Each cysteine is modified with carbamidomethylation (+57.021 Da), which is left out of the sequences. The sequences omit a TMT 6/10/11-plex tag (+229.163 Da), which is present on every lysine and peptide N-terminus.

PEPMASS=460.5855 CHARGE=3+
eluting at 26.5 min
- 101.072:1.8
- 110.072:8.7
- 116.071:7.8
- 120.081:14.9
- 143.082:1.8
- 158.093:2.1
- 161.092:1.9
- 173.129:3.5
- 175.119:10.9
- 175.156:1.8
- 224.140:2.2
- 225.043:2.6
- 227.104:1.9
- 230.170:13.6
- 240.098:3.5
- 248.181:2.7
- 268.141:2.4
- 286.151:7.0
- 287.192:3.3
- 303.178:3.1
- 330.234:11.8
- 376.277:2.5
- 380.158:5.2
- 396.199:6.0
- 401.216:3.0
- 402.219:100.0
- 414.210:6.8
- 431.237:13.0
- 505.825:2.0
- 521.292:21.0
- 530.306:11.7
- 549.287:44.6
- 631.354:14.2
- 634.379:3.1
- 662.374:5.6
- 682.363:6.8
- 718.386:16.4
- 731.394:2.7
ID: GDFISTVQQR - high, 99%
Theoretical neutral mass: 1378.7408 Da
Precursor error: -4.4 ppm
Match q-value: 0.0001
From protein: Malate dehydrogenase (mdh1aa, A0A8M1P861)
Location: 221-230
Observed mass: 1378.735 Da
Annotated peaks: 101.072 (Q immonium); 120.081 (F immonium); 158.093 (y1-NH3); 175.119 (y1); 230.170 (whole tag); 286.151 (y2-NH3); 287.192 (b1); 303.178 (y2); 402.219 (b2); 414.210 (y3-NH3); 431.237 (y3); 521.292 (a3); 530.306 (y4); 549.287 (b3); 631.354 (y5); 634.379 (a4); 662.374 (b4); 718.386 (y6); 731.394 (b5-H2O)

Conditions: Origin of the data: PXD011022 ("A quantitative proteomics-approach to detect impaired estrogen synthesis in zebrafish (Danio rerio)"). The sample under study is from Danio rerio. Sample details: material: liver; time: 21 days exposure. The digesting enzyme was trypsin. Instrument used: Q Exactive.